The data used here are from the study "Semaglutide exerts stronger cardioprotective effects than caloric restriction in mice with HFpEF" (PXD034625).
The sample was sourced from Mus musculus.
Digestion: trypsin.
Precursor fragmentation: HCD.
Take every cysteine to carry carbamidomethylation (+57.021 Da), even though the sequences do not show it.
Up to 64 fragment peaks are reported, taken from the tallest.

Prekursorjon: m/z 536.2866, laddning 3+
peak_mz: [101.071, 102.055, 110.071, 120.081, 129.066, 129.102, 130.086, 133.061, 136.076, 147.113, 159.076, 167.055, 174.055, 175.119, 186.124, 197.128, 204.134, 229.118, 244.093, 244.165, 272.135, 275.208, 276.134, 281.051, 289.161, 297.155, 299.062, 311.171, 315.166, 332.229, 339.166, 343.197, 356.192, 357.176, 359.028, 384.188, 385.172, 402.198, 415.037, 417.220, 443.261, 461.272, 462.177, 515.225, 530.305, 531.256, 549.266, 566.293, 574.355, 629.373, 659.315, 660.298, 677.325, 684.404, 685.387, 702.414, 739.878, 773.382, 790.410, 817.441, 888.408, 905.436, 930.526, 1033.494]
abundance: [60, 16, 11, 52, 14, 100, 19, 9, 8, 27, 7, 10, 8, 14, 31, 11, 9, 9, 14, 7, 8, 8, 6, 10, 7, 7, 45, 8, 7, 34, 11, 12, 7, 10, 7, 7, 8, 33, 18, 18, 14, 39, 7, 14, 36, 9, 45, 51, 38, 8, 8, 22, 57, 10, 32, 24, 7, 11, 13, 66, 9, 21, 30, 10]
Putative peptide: KGTDFQLN[Deamidated]QLEGKK
P(correct): 99%
Close rivals: none close
Calculated monoisotopic mass: 1605.8362 Da
Precursor error: +1.1 ppm
Share of listed intensity explained: 73%
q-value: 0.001
Precursor neutral mass: 1605.838 Da
Residues whose order the peaks leave open: T3-D4
Labelled peaks: 129.10 y1-H2O, 817.44 y7, 101.07 Q immonium, 677.33 b6, 120.08 F immonium, 549.27 b5, 461.27 y4, 574.36 y5, 332.23 y3, 402.20 b4, 685.39 y6-NH3, 186.12 b2, 930.53 y8, 147.11 y1, 702.41 y6, 660.30 b6-NH3, 905.44 b8, 130.09 y1-NH3, 102.06 E immonium, 244.09 int N[Deamidated]Q, 443.26 y4-H2O, 790.41 b7, 343.20 y6-NH3²⁺, 773.38 b7-NH3, 339.17 b6²⁺, 1033.49 b9, 357.18 int QLN[Deamidated], 684.40 y6-H2O, 531.26 b5-H2O, 229.12 int LN[Deamidated], 888.41 b8-NH3, 385.17 b4-NH3, 659.32 b6-H2O, 275.21 y2, 739.88 y13²⁺, 297.16 int EGK-H2O, 384.19 b4-H2O, 159.08 int GT, 315.17 int EGK, 276.13 int FQ